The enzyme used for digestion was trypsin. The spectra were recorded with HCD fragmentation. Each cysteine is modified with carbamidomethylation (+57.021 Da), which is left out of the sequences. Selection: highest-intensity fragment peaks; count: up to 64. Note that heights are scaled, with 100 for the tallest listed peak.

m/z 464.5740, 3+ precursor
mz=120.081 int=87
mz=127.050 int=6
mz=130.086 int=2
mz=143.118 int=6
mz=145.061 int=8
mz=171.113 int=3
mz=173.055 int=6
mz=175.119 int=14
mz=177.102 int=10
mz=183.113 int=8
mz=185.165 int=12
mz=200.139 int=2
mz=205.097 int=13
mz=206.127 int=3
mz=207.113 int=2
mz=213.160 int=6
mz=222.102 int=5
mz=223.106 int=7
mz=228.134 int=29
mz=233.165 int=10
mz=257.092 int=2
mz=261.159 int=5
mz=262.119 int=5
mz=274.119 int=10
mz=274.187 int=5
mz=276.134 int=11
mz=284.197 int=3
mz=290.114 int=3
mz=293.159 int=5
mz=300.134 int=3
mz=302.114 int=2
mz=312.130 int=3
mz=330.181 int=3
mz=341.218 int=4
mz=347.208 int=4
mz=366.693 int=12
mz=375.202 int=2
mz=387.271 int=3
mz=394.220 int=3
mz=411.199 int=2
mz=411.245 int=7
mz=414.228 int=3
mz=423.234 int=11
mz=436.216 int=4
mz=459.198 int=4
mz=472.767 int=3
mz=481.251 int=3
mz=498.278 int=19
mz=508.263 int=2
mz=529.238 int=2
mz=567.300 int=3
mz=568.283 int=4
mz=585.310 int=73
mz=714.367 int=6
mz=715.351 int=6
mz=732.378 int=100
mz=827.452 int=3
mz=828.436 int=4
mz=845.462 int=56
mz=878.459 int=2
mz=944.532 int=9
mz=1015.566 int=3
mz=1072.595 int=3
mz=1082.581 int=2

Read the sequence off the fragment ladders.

The precursor at m/z 464.5740, charge 3+, has a neutral mass of 1390.700 Da.

Beginning at water plus a proton (19.018), read the y ions from the C-terminus:
y1 175.119: +156.101 = R
y2 274.187: +99.068 = V
y3 411.245: +137.058 = H
y4 498.278: +87.033 = S
y5 585.310: +87.032 = S
y6 732.378: +147.068 = F
y7 845.462: +113.084 = L/I
y8 944.532: +99.070 = V
y9 1015.566: +71.034 = A
y10 1072.595: +57.029 = G
From the last y ion up to MH+: 319.11 = residues not identified by this step

What the steps support is [319.11]GAVLFSSHVR; they leave the rest open. L stands for leucine or isoleucine, which have the same mass.

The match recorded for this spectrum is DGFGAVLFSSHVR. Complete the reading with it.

319.11 = DGF (calculated 319.117)
Its calculated mass is 1390.699 Da, and the precursor gives 1390.700.

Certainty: very strong, 99%
Peak annotations: 120.081 is immonium F; 143.118 is int(AV-CO); 145.061 is a2; 171.113 is int(AV); 173.055 is b2; 175.119 is y1; 177.102 is int(GF-CO); 185.165 is int(VL-CO); 205.097 is int(GF); 206.127 is y3²⁺; 213.160 is int(VL); 228.134 is int(GAV); 233.165 is int(LF-CO); 261.159 is int(LF); 262.119 is int(GFG); 274.187 is y2; 276.134 is int(FGA); 284.197 is int(AVL); 293.159 is y5²⁺; 302.114 is b3-H2O; 312.130 is int(SSH); 341.218 is int(GAVL); 366.693 is y6²⁺; 375.202 is int(FGAV); 394.220 is y3-NH3; 411.199 is int(SSHV); 411.245 is y3; 414.228 is y7-H2O²⁺; 423.234 is y7²⁺; 459.198 is int(FSSH); 472.767 is y8²⁺; 481.251 is y4-NH3; 498.278 is y4; 529.238 is b6-H2O; 567.300 is y5-H2O; 568.283 is y5-NH3; 585.310 is y5; 714.367 is y6-H2O; 715.351 is y6-NH3; 732.378 is y6; 827.452 is y7-H2O; 828.436 is y7-NH3; 845.462 is y7; 944.532 is y8; 1015.566 is y9; 1072.595 is y10